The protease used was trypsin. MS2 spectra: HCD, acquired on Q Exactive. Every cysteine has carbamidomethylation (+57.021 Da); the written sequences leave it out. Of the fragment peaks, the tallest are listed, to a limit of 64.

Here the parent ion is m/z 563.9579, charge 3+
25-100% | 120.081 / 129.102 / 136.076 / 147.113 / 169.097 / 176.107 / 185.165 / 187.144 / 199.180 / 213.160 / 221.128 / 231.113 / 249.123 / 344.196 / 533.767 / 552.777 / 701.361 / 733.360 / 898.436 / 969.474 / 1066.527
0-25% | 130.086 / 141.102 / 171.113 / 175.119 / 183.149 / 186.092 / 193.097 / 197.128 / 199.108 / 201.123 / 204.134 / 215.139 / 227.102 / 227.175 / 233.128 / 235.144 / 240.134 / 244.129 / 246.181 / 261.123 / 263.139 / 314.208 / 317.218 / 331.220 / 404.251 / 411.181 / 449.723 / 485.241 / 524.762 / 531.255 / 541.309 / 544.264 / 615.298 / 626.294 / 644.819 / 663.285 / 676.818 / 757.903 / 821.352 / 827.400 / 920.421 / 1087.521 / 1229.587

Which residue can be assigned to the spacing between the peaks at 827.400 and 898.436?
The difference is 71.036, which corresponds to alanine (A), residue mass 71.037.

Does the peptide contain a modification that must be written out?
The answer is no.

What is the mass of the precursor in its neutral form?
First m/z − 1.00728, then × 3: 1688.852 Da.

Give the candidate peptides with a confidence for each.
FTIVYPAAGNDHSAVK
Estimated probability: 99%
Competing matches: n/a

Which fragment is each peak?
533.767	y11++
120.081	imm. F
136.076	imm. Y
129.102	y1-H2O
221.128	a2
1066.527	y11
231.113	b2-H2O
185.165	internal-IV-CO
249.123	b2
213.160	internal-IV
169.097	internal-PA
344.196	b3-H2O
898.436	y9
187.144	internal-TI-CO
147.113	y1
969.474	y10
215.139	internal-TI
827.400	y8
141.102	internal-PA-CO
235.144	internal-VY-CO
541.309	y5
130.086	y1-NH3
615.298	y12++
485.241	y10++
240.134	internal-PAA
314.208	internal-TIV
233.128	internal-YP-CO
524.762	y11-H2O++
263.139	internal-VY
246.181	y2
449.723	y9++
261.123	internal-YP
317.218	y3
404.251	y4
197.128	internal-TI-H2O
1229.587	y12
171.113	internal-AV

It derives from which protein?
YbaK/proline--tRNA ligase associated domain protein (ROSINTL182_08742, C7GFN5), residues 129 to 144 (shared; other genes: 1).